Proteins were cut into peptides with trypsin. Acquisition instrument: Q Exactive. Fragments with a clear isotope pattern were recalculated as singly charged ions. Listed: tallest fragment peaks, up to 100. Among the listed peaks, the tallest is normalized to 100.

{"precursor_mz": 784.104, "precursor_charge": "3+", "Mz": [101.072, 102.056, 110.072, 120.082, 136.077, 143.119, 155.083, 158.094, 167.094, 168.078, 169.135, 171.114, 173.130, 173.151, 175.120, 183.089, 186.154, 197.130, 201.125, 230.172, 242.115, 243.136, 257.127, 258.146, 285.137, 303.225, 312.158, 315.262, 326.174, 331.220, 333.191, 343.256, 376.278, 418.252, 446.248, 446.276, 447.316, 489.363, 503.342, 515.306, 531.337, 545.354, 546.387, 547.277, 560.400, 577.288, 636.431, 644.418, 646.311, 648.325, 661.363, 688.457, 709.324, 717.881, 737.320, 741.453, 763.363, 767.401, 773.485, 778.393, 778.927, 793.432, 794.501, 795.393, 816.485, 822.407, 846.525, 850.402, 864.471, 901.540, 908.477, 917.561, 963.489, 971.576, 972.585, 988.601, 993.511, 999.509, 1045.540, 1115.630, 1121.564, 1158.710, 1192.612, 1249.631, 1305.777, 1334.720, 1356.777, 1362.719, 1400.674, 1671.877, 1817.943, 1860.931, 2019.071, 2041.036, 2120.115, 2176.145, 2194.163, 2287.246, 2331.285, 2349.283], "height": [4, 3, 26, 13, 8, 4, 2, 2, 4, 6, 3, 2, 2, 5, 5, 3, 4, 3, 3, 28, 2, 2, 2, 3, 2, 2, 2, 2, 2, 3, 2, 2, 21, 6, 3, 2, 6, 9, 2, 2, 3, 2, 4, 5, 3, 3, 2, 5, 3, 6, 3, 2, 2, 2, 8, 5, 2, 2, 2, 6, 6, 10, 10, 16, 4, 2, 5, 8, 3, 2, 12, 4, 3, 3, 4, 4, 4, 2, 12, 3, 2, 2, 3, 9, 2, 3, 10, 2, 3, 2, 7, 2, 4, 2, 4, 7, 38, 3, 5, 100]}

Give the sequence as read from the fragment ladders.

Since the precursor at m/z 784.104 has charge 3+, its neutral mass is 2349.290 Da.

y series, read from the C-terminus, beginning at water plus a proton (19.018):
y1 376.278: +357.260 = K(+229.16)
y2 489.363: +113.085 = L/I
y3 560.400: +71.037 = A
y4 688.457: +128.057 = Q
y6 846.525: +158.068 = possibly A + S, or G + T
y7 917.561: +71.036 = A
y8 988.601: +71.040 = A
y10 1158.710: +170.109 = possibly A + V, or G + L/I
y11 1305.777: +147.067 = F
Intact peptide (MH+) less the final y ion: 1044.52 = an unresolved gap

Stepping through the b ions from the N-terminus, beginning from a proton (1.007):
b(n) 547.277: +546.270 = possibly M + W, after taking off the terminal +229.16
b(n) 648.325: +101.048 = T
b(n) 795.393: +147.068 = F
b(n) 908.477: +113.084 = L/I
b(n) 1045.540: +137.063 = H
b(n) 1192.612: +147.072 = F
b(n) 1249.631: +57.019 = G
b(n) 1362.719: +113.088 = L/I

What the steps support is [546.270 Da]TFLHFGLAA[158.068 Da]QALK[+229.1629]; they leave the rest open. Any L could be I.

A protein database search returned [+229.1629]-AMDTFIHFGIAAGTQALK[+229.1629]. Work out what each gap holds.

- [+229.1629]-AMD: calculated 546.267, observed 546.270
- GT: calculated 158.069, observed 158.068
Whole peptide: calculated 2349.292 Da, measured 2349.290.

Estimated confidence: firm
Ions assigned:
376.278 y1 +K[+229.1629]
489.363 y2 +L
560.400 y3 +A
688.457 y4 +Q
846.525 y6 +GT
917.561 y7 +A
988.601 y8 +A
1158.710 y10 +GI
1305.777 y11 +F
547.277 b3 +[+229.1629]-AMD
648.325 b4 +T
795.393 b5 +F
908.477 b6 +I
1045.540 b7 +H
1192.612 b8 +F
1249.631 b9 +G
1362.719 b10 +I
971.576 y8-NH3
767.401 a5
1334.720 a10
101.072 immonium Q
110.072 immonium H
120.082 immonium F
230.172 cleaved tag